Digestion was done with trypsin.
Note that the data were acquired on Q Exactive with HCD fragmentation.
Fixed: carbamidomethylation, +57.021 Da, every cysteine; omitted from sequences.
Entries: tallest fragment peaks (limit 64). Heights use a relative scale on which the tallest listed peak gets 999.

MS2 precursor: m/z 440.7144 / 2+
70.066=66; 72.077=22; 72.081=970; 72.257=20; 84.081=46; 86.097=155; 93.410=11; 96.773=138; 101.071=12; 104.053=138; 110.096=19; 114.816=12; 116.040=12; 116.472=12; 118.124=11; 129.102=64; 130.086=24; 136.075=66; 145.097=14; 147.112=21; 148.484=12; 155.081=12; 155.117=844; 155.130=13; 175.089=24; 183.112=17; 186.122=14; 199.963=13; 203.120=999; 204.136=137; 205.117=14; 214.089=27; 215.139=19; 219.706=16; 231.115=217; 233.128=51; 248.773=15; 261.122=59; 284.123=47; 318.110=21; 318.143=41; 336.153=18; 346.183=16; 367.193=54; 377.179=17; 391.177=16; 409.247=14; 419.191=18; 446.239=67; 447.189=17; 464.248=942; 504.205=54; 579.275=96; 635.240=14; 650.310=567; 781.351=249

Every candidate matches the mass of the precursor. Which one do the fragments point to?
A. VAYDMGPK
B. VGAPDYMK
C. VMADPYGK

The answer is C, VMADPYGK.

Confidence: confident
Fragment matches: y1 +K (147.112), y2 +G (204.136), y3 +Y (367.193), y4 +P (464.248), y5 +D (579.275), y6 +A (650.310), y7 +M (781.351), y7++ (391.177), b2 +VM (231.115), y1-H2O (129.102), y1-NH3 (130.086), y2-H2O (186.122), y4-H2O (446.239), a2 (203.120), PY-CO internal (233.128), PY internal (261.122), ADP internal (284.123), MAD internal (318.110), PYG internal (318.143), Imm-P (70.066), Imm-V (72.081), Imm-K-NH3 (84.081), Imm-M (104.053), Imm-Y (136.075)